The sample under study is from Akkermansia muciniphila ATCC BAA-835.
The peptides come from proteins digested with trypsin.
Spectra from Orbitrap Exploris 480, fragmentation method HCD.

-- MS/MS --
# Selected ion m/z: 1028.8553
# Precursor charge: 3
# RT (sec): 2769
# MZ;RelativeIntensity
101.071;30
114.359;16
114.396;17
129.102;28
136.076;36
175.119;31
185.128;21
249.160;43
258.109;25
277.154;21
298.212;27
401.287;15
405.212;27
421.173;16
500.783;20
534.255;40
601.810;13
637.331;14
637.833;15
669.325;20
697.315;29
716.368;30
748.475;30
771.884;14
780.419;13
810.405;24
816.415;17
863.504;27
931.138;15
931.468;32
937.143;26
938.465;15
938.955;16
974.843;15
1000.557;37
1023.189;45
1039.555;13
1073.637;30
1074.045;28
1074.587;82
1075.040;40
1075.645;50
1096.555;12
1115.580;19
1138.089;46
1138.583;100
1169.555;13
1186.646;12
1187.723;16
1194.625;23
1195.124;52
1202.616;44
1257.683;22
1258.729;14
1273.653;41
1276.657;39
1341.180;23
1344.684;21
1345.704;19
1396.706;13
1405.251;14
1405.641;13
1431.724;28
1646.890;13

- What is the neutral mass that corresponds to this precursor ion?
  Take the m/z, subtract 1.00728, multiply what remains by 3, and you get 3083.544 Da.

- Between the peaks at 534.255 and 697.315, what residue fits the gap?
  The gap is 163.060, which matches tyrosine (Y), residue mass 163.063.

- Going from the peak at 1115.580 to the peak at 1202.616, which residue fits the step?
  That is a gap of 87.036, so it matches serine (S) (residue mass 87.032).

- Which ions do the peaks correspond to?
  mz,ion
175.119,y1 +R
401.287,y3 +LI
748.475,y6 +FTV
863.504,y7 +D
1000.557,y8 +H
500.783,y8++
1115.580,y9 +D
1202.616,y10 +S
601.810,y10++
1273.653,y11 +A
637.331,y11++
1344.684,y12 +A
1431.724,y13 +S
716.368,y13++
938.465,y17++
1074.045,y20++ +TGI
1138.089,y21++ +K
1194.625,y22++ +I
277.154,b2 +YL
405.212,b3 +Q
534.255,b4 +E
697.315,b5 +Y
810.405,b6 +I
1039.555,b8 +KT
1096.555,b9 +G
771.884,y14-NH3++
249.160,a2
669.325,a5
1023.189,precursor-NH3+++
258.109,int(QE)
421.173,int(QEY)
101.071,imm(Q)
136.076,imm(Y)
637.833,y11++ isotope
1138.583,y21++ isotope
1195.124,y22++ isotope

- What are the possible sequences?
  YLQEYIKTGINMAQSAASDHDFTVLIR
Confidence: firm, 99%

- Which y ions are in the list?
  y1, y3, y6, y7, y8, y9, y10, y11, y12, y13, y17, y20, y21 and y22.